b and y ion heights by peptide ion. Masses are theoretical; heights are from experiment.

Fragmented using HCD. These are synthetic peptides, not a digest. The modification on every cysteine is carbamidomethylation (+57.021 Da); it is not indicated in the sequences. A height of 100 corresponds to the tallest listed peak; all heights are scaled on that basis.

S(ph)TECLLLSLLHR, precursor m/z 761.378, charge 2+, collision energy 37
<peaks>
175.119 ... 38 (y1+)
269.053 ... 5 (b2+)
312.178 ... 22 (y2+)
398.096 ... 6 (b3+)
425.262 ... 20 (y3+)
426.277 ... 4 (y7++)
482.819 ... 1 (y8++)
538.346 ... 19 (y4+)
558.127 ... 3 (b4+)
562.834 ... 3 (y9++)
625.378 ... 80 (y5+)
738.462 ... 100 (y6+)
851.546 ... 98 (y7+)
964.630 ... 48 (y8+)
1124.661 ... 60 (y9+)
1253.703 ... 5 (y10+)
1354.751 ... 1 (y11+)
</peaks>

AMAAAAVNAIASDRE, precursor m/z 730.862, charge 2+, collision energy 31
<peaks>
148.060 ... 4 (y1+)
203.085 ... 43 (b2+)
274.122 ... 66 (b3+)
304.162 ... 17 (y2+)
345.159 ... 39 (b4+)
416.196 ... 38 (b5+)
419.188 ... 6 (y3+)
487.233 ... 34 (b6+)
506.221 ... 25 (y4+)
577.258 ... 53 (y5+)
586.302 ... 8 (b7+)
690.342 ... 35 (y6+)
700.345 ... 5 (b8+)
761.379 ... 28 (y7+)
771.382 ... 8 (b9+)
875.422 ... 100 (y8+)
884.466 ... 2 (b10+)
974.490 ... 73 (y9+)
1045.527 ... 76 (y10+)
1116.564 ... 56 (y11+)
1187.601 ... 26 (y12+)
1258.639 ... 22 (y13+)
</peaks>

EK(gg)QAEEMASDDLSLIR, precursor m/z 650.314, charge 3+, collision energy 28
<peaks>
175.119 ... 12 (y1+)
288.203 ... 7 (y2+)
372.188 ... 5 (b2+)
401.287 ... 12 (y3+)
415.188 ... 8 (b6++)
459.748 ... 2 (y8++)
480.708 ... 5 (b7++)
488.319 ... 43 (y4+)
495.267 ... 2 (y9++)
500.246 ... 5 (b3+)
516.227 ... 4 (b8++)
560.787 ... 3 (y10++)
571.283 ... 2 (b4+)
601.403 ... 26 (y5+)
674.770 ... 3 (b11++)
700.326 ... 8 (b5+)
716.430 ... 32 (y6+)
829.369 ... 45 (b6+)
831.457 ... 62 (y7+)
918.489 ... 100 (y8+)
960.409 ... 18 (b7+)
989.526 ... 49 (y9+)
1031.446 ... 8 (b8+)
1120.567 ... 8 (y10+)
1348.532 ... 3 (b11+)
</peaks>